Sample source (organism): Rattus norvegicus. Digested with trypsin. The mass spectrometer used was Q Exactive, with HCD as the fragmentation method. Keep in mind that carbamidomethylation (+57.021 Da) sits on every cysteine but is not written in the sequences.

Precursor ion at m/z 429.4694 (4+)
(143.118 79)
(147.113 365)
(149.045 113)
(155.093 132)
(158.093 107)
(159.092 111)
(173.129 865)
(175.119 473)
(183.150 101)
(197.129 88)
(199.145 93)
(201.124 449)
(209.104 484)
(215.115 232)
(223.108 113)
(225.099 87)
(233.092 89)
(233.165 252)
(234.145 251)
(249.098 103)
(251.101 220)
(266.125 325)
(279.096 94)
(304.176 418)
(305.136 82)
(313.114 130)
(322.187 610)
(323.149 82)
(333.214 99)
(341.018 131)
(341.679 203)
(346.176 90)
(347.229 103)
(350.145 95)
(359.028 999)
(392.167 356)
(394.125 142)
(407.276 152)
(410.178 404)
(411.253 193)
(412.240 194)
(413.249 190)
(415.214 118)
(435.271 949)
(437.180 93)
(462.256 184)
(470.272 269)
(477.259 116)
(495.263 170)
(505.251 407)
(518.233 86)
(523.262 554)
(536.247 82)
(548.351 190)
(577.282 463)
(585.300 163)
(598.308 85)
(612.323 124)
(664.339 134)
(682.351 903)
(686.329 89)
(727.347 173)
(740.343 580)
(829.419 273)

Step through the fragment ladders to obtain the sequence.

The precursor at m/z 429.4694 with charge 4+ has a neutral mass of 1713.848 Da.

y-ion ladder, read starting at the C-terminus, from H2O plus a proton (19.018):
y1 147.113: +128.095 = K
y3 333.214: +186.101 = a gap that fits S + V (order open)
y4 470.272: +137.058 = H
y5 585.300: +115.028 = D
y6 682.351: +97.051 = P
y7 829.419: +147.068 = F
Final y -> MH+: 885.44 = an unresolved gap

Reading the b ions from the N-terminus, with a proton (1.007) as the start:
b2 266.125: +265.118 = a gap that fits H + Q (order open)
b3 323.149: +57.024 = G
b4 410.178: +87.029 = S
b5 523.262: +113.084 = L/I
b6 686.329: +163.067 = Y

b 686.329 plus y 829.419 differs from the neutral mass plus two protons by 200.12 = a gap that fits L/I + S, or T + V (order open)

The steps fix <gap 265.118>GSLY<gap 200.12>FPDH<gap 186.101>K, where a mass stands for residues that they leave open. Mass does not tell L from I, so L stands for either.

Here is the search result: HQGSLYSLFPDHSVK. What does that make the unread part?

- HQ: calculated 265.117, observed 265.118
- SL: calculated 200.116, observed 200.12
- SV: calculated 186.100, observed 186.101
Calculated mass 1713.847 Da; observed 1713.848 Da.

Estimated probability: 99%
Matched peaks: {"147.113": "y(1)", "333.214": "y(3)", "470.272": "y(4)", "585.300": "y(5)", "682.351": "y(6)", "341.679": "y(6)(2+)", "829.419": "y(7)", "415.214": "y(7)(2+)", "266.125": "b(2)", "323.149": "b(3)", "410.178": "b(4)", "523.262": "b(5)", "686.329": "b(6)", "664.339": "y(6)-18", "249.098": "b(2)-17", "305.136": "b(3)-18", "392.167": "b(4)-18", "505.251": "b(5)-18", "350.145": "PDH internal", "437.180": "PDHS internal", "536.247": "PDHSV internal"}
Probable co-eluting peptide: HALIIYDDLSK, charge 3, m/z 429.90; its peaks: b(2) 209.104, y(2) 234.145, b(3) 322.187, y(3) 347.229, b(4) 435.271, y(4) 462.256, y(5) 577.282, y(6) 740.343